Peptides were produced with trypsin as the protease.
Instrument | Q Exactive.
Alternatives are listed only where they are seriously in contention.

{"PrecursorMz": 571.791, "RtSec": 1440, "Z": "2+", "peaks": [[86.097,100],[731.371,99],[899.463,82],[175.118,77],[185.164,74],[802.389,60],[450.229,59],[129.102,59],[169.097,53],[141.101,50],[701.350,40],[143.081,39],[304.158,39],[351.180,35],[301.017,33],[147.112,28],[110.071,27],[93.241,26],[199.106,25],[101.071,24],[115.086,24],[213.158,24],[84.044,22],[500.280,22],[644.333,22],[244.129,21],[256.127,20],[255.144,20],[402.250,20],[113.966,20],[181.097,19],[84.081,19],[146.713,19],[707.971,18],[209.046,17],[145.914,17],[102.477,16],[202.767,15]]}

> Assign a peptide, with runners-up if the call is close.
AATPASGSPLDR
Confidence: 0.99
Competing matches: none in contention

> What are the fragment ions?
y1+ 175.118
y4+ 500.280
y6+ 644.333
y7+ 731.371
y9+ 899.463
y9++ 450.229
b2+ 143.081
b3+ 244.129
a2+ 115.086
PAS internal 256.127
immonium L/I 86.097

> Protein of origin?
Putative Crossover junction endodeoxyribonuclease RusA (Modular protein) (NITMOv2_0960, A0A0K2G9X4), residues 31 to 42.

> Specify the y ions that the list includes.
y1, y4, y6, y7 and y9.